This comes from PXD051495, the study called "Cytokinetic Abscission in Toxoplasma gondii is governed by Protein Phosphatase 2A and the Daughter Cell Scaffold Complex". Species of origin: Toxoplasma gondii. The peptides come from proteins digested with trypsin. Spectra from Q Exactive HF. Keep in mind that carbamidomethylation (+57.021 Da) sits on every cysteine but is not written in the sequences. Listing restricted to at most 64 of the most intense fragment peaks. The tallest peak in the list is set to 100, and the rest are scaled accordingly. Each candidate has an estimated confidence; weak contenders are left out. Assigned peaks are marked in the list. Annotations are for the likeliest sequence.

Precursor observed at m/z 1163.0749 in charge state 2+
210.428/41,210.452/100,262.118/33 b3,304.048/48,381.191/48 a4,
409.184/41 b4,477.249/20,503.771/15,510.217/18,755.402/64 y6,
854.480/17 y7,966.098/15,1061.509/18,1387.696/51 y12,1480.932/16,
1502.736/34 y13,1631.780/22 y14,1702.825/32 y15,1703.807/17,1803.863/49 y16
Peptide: GFGFITAEDGTDLFVHQTEIK
Est. probability: 0.90
Elemental formula: C106H157N25O34
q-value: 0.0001
Organism: Toxoplasma gondii
Observed mass: 2324.135 Da